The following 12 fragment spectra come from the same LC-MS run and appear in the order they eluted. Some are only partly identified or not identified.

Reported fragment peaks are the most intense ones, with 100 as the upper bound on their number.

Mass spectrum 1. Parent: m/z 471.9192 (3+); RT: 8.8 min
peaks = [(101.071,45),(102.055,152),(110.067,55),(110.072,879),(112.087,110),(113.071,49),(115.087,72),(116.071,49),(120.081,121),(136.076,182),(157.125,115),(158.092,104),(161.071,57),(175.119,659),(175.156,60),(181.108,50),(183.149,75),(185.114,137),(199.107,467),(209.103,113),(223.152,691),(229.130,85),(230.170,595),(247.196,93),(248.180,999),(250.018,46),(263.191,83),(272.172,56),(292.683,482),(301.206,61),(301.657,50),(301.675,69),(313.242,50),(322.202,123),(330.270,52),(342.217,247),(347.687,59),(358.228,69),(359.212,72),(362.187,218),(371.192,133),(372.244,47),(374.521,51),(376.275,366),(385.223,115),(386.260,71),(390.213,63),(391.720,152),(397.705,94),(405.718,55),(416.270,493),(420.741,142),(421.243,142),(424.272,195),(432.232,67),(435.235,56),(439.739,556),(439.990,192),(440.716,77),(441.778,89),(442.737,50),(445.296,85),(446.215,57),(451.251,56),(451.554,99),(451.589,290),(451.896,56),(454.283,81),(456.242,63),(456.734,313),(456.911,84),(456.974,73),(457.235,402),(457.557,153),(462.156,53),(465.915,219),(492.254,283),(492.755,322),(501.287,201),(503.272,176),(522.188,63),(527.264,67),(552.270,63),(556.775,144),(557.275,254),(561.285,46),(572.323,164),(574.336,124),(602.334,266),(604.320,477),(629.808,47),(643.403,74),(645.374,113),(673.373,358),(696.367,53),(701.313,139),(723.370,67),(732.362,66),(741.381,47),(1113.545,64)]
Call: K(tmt)DEAHTAWAR (confidence 75%)
Measured neutral mass: 1412.736 Da
Identified fragments: 102.06: immonium E; 110.07: immonium H; 112.09: immonium R-NH3; 158.09: y1-NH3; 175.12: y1; 229.13: y2-NH3; 230.17: intact tag; 330.27: a1; 362.19: y6-H2O 2+; 371.19: y6 2+; 397.71: y7-H2O 2+; 405.72: b5 2+; 432.23: y3; 445.30: a2; 456.24: b6 2+; 465.92: parent-H2O 3+; 503.27: y4; 574.34: a3; 602.33: b3; 604.32: y5; 645.37: a4; 673.37: b4; 723.37: y6-H2O; 741.38: y6

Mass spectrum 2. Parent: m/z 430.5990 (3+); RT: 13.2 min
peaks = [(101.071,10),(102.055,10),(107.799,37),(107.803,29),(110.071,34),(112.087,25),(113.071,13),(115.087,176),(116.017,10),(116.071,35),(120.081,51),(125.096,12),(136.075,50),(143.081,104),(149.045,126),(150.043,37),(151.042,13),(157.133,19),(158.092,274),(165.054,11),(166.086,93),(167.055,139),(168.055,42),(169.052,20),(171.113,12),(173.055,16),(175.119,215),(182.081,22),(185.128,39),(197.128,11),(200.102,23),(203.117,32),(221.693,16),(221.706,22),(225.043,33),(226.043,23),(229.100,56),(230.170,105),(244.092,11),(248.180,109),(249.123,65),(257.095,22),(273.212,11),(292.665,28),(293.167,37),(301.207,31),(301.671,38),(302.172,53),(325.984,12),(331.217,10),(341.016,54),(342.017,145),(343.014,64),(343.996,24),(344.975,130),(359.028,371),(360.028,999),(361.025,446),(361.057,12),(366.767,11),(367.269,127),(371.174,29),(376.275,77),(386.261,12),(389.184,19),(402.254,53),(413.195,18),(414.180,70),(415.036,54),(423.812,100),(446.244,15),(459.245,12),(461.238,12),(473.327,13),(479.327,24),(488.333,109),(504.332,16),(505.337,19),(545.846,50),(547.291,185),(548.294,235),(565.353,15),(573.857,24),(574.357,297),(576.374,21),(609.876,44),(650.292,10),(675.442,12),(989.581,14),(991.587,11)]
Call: AAGDEIK(tmt)K(tmt) (confidence 99%)
Calculated mass: 1288.7756 Da | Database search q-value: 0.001 | Measured neutral mass: 1288.775 Da
Identified fragments: 102.06: immonium E; 115.09: a2; 143.08: b2; 200.10: b3; 230.17: intact tag; 367.27: y2 2+; 376.28: y1; 423.81: y3 2+; 479.33: y4-H2O 2+; 488.33: y4 2+; 545.85: y5 2+; 565.35: y6-H2O 2+; 574.36: y6 2+; 609.88: y7 2+

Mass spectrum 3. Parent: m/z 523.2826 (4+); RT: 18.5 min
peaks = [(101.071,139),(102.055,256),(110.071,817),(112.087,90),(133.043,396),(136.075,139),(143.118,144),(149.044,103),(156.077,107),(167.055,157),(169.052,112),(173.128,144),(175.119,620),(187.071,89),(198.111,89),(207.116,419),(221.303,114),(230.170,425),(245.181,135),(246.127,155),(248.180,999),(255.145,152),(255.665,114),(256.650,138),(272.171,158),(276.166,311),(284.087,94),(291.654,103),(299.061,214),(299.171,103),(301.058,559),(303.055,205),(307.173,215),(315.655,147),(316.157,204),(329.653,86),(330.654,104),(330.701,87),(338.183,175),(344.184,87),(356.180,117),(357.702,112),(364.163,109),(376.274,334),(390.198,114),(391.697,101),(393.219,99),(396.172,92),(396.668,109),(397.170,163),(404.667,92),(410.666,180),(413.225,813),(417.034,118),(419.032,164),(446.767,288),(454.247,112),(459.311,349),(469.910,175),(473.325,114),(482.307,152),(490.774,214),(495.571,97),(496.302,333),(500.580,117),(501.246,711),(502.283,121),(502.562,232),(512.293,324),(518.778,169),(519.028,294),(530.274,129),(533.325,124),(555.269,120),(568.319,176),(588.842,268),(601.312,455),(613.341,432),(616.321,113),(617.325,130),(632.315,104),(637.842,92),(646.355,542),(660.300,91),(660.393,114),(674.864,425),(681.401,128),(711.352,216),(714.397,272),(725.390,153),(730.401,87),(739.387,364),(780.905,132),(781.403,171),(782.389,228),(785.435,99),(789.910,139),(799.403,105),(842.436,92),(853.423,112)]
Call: no peptide assigned
Measured neutral mass: 2089.101 Da

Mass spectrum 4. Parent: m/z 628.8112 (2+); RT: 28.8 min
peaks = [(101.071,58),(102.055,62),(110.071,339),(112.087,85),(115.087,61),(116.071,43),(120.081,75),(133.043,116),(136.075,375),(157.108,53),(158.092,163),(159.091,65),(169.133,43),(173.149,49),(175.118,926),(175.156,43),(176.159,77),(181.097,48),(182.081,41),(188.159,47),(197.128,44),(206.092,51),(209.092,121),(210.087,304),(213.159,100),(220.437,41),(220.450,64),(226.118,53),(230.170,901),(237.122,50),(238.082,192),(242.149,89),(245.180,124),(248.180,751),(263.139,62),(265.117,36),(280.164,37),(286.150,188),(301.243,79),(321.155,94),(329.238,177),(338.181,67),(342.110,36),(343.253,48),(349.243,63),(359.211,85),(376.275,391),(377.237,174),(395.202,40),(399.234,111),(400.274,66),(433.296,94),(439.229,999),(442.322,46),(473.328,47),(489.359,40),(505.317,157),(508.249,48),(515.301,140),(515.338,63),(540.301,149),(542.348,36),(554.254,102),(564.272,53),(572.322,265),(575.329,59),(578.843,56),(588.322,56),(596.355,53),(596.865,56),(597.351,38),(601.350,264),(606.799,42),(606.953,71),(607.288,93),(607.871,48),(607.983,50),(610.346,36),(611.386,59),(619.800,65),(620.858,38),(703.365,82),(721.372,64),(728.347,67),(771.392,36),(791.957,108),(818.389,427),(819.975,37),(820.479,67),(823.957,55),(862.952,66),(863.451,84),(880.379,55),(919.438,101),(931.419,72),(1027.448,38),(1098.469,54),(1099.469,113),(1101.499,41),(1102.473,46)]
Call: (tmt)-FYYN(deam)TYR (confidence 99%)
Calculated mass: 1255.6076 Da | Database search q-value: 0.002 | Measured neutral mass: 1255.608 Da
Identified fragments: 112.09: immonium R-NH3; 120.08: immonium F; 136.08: immonium Y; 157.11: y1-H2O; 158.09: y1-NH3; 175.12: y1; 230.17: intact tag; 321.16: y2-NH3; 338.18: y2; 349.24: a1; 377.24: b1; 439.23: y3; 540.30: b2; 554.25: y4; 619.80: parent-H2O 2+; 703.37: b3; 818.39: b4; 880.38: y6; 919.44: b5

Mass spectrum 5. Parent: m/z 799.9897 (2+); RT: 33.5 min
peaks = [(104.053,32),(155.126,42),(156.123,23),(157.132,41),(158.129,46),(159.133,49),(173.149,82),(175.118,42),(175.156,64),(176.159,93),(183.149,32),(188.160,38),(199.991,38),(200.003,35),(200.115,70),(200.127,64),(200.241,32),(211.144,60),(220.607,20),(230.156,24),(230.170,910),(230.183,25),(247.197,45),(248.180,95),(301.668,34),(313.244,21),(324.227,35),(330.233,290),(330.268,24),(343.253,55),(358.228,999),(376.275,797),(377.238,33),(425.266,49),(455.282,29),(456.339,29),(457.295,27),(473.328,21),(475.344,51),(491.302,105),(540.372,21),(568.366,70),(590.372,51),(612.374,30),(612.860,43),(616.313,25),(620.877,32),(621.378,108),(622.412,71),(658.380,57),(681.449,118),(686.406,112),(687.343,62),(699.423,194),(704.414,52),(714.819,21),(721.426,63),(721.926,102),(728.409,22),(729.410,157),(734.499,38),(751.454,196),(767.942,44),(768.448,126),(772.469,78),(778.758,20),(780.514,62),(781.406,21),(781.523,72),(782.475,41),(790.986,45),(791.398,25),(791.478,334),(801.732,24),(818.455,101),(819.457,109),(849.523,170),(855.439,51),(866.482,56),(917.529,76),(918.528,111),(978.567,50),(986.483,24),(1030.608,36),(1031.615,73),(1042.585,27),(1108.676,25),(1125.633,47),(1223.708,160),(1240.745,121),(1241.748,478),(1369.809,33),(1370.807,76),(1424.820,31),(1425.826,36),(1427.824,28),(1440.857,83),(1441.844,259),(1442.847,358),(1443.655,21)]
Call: (tmt)-QPLLVNNVDK(tmt) via the M+1 peak (confidence 99%)
Calculated mass: 1596.9605 Da | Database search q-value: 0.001 | Measured neutral mass: 1597.965 Da (M+1 peak)
Identified fragments: 230.17: intact tag; 324.23: internal PLL; 330.23: a1; 358.23: b1; 376.28: y1; 455.28: b2; 491.30: y2; 540.37: a3; 568.37: b3; 590.37: y3; 620.88: y9 2+; 621.38: y9 2+ M+1; 681.45: b4; 686.41: y4-H2O; 704.41: y4; 780.51: b5; 781.52: b5 M+1; 818.46: y5; 819.46: y5 M+1; 917.53: y6; 918.53: y6 M+1; 1030.61: y7; 1031.62: y7 M+1; 1223.71: y9-NH3; 1240.75: y9; 1241.75: y9 M+1

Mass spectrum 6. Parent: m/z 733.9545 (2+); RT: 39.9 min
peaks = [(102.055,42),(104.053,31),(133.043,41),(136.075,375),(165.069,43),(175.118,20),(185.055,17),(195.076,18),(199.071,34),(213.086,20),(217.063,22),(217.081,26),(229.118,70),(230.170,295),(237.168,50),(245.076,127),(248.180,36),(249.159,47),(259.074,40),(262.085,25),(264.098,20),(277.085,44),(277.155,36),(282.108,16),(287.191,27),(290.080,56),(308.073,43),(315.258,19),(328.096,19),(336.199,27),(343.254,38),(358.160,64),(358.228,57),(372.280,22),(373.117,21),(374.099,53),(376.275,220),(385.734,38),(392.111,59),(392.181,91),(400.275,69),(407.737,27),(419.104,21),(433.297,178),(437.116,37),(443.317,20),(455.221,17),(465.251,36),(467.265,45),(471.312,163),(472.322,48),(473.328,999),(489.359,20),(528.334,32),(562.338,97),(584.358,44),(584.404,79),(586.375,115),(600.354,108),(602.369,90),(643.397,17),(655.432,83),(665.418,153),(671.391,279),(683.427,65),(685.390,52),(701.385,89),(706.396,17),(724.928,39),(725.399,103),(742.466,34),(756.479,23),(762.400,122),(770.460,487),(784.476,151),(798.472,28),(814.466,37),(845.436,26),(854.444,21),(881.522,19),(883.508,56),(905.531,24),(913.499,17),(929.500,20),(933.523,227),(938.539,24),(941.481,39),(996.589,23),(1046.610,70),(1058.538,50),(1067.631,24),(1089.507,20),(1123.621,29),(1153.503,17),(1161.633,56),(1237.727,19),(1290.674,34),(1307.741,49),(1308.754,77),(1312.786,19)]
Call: (tmt)-GLALAEPE(-h2o)VK(tmt) (confidence 90%)
Calculated mass: 1465.8910 Da | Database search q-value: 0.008 | Measured neutral mass: 1465.894 Da
Identified fragments: 102.06: immonium E; 230.17: intact tag; 287.19: b1; 372.28: a2; 376.28: y1; 400.28: b2; 443.32: a3; 471.31: b3; 586.38: y3; 655.43: b5; 665.42: y4-H2O; 683.43: y4; 756.48: a6; 784.48: b6; 881.52: b7; 883.51: y6; 996.59: y7; 1067.63: y8

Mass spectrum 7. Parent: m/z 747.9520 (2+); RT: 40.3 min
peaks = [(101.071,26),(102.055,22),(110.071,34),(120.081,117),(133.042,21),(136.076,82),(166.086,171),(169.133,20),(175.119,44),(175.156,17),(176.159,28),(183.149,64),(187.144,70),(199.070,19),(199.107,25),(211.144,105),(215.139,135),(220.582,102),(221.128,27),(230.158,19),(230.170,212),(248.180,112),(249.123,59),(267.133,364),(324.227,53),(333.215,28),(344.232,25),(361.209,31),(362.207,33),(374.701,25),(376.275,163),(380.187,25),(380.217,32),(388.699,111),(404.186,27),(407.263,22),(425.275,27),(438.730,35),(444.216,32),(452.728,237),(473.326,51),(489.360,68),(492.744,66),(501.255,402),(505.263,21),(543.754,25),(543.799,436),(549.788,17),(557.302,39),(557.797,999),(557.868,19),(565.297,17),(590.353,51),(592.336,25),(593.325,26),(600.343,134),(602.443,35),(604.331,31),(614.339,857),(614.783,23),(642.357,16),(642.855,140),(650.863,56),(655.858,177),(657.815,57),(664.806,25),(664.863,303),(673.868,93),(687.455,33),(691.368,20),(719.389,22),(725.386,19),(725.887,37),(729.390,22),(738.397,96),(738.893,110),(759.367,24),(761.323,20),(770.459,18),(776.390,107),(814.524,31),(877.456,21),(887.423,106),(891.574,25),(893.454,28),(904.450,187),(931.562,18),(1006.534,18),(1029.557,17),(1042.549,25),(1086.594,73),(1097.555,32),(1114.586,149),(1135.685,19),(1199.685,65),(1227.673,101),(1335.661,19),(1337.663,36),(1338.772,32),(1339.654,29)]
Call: (tmt)-MGSVSTTLLK(tmt) (confidence 75%)
Measured neutral mass: 1493.889 Da
Identified fragments: 230.17: intact tag; 333.22: a1; 361.21: b1; 376.28: y1; 489.36: y2; 505.26: b3; 602.44: y3; 604.33: b4; 691.37: b5; 891.57: y6; 893.45: b7; 1006.53: b8

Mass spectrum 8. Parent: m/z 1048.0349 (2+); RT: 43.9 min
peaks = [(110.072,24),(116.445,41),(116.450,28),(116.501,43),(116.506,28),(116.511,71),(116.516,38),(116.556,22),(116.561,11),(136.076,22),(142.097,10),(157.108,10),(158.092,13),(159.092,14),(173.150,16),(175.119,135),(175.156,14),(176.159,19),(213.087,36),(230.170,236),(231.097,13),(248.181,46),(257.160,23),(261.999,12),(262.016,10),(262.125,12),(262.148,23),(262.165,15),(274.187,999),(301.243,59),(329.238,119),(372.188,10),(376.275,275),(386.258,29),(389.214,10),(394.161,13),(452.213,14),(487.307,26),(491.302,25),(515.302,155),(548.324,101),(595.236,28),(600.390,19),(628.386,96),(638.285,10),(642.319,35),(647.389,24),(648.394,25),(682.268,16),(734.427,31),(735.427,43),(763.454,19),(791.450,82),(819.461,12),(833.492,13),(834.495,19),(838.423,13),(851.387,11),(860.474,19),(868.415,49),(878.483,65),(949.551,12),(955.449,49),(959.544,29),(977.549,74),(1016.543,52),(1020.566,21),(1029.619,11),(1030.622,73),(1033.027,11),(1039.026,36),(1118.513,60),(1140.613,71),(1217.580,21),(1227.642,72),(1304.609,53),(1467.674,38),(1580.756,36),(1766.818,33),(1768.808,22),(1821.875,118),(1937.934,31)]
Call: (tmt)-VGELYSVYSPEN(-nh3)GVDVR (confidence 70%)
Measured neutral mass: 2094.055 Da
Identified fragments: 136.08: immonium Y; 157.11: y1-H2O; 158.09: y1-NH3; 175.12: y1; 230.17: intact tag; 257.16: y2-NH3; 274.19: y2; 301.24: a1; 329.24: b1; 372.19: y3-NH3; 386.26: b2; 389.21: y3; 487.31: a3; 515.30: b3; 595.24: internal PEN(-nh3)GVD; 600.39: a4; 628.39: b4; 642.32: y6; 763.45: a5; 791.45: b5; 851.39: y8-NH3; 860.47: b6-H2O; 868.42: y8; 878.48: b6; 949.55: a7; 955.45: y9; 959.54: b7-H2O; 977.55: b7; 1039.03: parent-H2O 2+; 1118.51: y10; 1140.61: b8; 1217.58: y11; 1227.64: b9; 1304.61: y12; 1467.67: y13; 1580.76: y14; 1766.82: y16; 1821.88: b15

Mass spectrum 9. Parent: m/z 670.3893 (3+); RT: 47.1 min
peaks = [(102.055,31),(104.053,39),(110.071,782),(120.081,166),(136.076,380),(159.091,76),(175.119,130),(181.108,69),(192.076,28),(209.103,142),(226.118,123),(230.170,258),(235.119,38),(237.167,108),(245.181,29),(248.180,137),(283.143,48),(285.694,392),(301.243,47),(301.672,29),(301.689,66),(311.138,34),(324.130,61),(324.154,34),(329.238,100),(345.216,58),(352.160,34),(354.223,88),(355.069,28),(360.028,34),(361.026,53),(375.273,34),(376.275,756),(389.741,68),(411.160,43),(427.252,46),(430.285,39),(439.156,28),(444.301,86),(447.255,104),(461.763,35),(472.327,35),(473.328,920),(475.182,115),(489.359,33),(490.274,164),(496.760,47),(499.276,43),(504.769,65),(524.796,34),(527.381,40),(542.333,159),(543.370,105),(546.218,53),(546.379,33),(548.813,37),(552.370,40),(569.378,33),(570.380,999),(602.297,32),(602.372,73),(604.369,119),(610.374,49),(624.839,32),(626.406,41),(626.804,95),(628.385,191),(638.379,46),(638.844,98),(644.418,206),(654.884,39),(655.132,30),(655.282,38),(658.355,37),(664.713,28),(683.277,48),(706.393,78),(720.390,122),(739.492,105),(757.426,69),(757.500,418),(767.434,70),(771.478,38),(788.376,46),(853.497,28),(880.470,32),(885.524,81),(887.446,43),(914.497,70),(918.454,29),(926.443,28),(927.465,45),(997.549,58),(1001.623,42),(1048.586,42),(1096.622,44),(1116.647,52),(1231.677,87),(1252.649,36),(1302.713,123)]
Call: (tmt)-VTLTLPFN(deam)DAHPPK(tmt) (confidence 99%)
Calculated mass: 2008.1399 Da | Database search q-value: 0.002 | Measured neutral mass: 2008.146 Da
Identified fragments: 110.07: immonium H; 120.08: immonium F; 181.11: internal AH-CO; 209.10: internal AH; 230.17: intact tag; 235.12: internal HP; 237.17: y2 2+; 285.69: y3 2+; 301.24: a1; 324.13: internal DAH; 329.24: b1; 354.22: y4 2+; 376.28: y1; 389.74: y5 2+; 430.29: b2; 439.16: internal N(deam)DAH; 447.26: y6 2+; 473.33: y2; 475.18: internal PFN(deam)D; 504.77: y7 2+; 543.37: b3; 546.22: internal PFN(deam)DA; 552.37: y3-H2O; 570.38: y3; 626.41: b4-H2O; 644.42: b4; 664.71: parent-NH3 3+; 683.28: internal PFN(deam)DAH; 720.39: b11 2+; 739.49: b5-H2O; 757.50: b5; 1001.62: b7; 1116.65: b8; 1231.68: b9; 1252.65: y9; 1302.71: b10

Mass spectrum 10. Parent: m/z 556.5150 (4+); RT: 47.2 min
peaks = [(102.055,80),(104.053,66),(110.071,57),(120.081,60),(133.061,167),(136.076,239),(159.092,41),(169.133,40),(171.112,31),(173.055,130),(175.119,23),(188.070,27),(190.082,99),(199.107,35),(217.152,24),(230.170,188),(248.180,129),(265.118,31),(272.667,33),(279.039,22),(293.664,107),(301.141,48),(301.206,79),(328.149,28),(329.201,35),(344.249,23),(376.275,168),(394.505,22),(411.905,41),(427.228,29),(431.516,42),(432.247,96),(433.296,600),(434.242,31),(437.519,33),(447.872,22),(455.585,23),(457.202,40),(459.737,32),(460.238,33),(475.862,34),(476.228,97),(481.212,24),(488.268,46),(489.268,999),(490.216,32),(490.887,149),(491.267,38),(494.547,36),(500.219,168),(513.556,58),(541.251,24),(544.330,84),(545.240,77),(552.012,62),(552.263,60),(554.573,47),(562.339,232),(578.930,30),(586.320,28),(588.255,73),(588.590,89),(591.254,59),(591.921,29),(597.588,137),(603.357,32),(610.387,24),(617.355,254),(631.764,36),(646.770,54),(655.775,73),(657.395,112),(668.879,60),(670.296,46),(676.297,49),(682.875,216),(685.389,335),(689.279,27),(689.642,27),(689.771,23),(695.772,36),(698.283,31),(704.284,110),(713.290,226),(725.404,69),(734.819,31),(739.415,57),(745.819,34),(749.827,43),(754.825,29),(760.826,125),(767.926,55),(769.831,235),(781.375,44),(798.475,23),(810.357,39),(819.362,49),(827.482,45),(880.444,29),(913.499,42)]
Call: (tmt)-AMGPVIDEMASEYEGK(tmt) plus a calcium ion in place of two protons (+37.947 Da), site not determined (confidence 90%)
Measured neutral mass: 2222.031 Da
Identified fragments: 102.06: immonium E; 104.05: immonium M; 136.08: immonium Y; 217.15: y2 2+; 230.17: intact tag; 272.67: y3-H2O 2+; 301.21: b1; 376.28: y1; 432.25: b2; 433.30: y2; 481.21: y6-H2O 2+; 489.27: b3; 490.22: y6 2+; 544.33: y3-H2O; 552.01: parent-H2O 4+; 552.26: parent-NH3 4+; 562.34: y3; 586.32: b4; 591.25: y8 2+; 646.77: y9-H2O 2+; 655.78: y9 2+; 657.40: a5; 685.39: b5; 704.28: y10-H2O 2+; 713.29: y10 2+; 725.40: y4; 760.83: y11-H2O 2+; 769.83: y11 2+; 798.48: b6; 810.36: y12-H2O 2+; 819.36: y12 2+; 913.50: b7

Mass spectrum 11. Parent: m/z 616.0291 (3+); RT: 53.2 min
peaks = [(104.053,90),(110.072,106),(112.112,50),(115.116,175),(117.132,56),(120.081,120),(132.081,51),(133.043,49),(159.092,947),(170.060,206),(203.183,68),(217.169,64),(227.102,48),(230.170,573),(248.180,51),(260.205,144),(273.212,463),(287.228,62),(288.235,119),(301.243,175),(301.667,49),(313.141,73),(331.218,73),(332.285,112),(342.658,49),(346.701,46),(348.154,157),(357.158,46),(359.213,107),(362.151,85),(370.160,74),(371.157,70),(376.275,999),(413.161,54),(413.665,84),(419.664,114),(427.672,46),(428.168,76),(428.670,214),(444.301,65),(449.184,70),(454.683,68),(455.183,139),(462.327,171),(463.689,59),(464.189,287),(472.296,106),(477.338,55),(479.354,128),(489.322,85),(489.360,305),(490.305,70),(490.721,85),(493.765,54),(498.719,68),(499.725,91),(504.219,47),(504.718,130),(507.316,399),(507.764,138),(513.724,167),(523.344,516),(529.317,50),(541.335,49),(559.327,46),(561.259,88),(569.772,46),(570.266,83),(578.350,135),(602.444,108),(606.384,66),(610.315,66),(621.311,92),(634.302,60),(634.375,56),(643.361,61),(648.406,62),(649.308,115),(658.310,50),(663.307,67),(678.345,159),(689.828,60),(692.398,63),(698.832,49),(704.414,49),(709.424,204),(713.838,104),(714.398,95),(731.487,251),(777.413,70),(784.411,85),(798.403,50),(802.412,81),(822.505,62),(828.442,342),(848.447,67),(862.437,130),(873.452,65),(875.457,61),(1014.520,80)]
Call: (tmt)-VAEGGANWVELLK(tmt) via the M+2 peak (confidence 99%)
Calculated mass: 1843.0609 Da | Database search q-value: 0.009 | Measured neutral mass: 1845.065 Da (M+2 peak)
Identified fragments: 159.09: immonium W; 230.17: intact tag; 301.24: a1; 376.28: y1; 489.36: y2; 529.32: b3; 602.44: y3; 643.36: b5; 714.40: b6; 731.49: y4; 828.44: b7; 1014.52: b8

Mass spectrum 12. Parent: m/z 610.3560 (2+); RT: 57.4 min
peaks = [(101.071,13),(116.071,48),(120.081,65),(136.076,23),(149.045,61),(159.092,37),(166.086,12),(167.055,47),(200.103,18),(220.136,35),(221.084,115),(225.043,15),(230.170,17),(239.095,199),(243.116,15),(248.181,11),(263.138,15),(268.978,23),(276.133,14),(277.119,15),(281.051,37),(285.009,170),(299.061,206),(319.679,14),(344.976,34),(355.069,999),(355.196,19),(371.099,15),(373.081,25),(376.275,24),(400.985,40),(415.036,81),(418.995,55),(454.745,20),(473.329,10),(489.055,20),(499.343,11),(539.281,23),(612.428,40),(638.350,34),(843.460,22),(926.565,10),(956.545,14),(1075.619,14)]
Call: (tmt)-LVGLWQQF (confidence 75%)
Measured neutral mass: 1218.697 Da
Identified fragments: 101.07: immonium Q; 120.08: immonium F; 159.09: immonium W; 166.09: y1; 230.17: intact tag; 276.13: y2-H2O; 277.12: y2-NH3; 499.34: b3; 612.43: b4; 926.57: b6

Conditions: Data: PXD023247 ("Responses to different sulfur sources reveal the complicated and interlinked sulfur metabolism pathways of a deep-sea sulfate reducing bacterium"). Sample source (organism): Oceanidesulfovibrio marinus. Recorded for this sample: run type: fraction series; strain: CS1; material: cells. Digestion: trypsin. Mass spectrometer Q Exactive Plus, fragmentation HCD.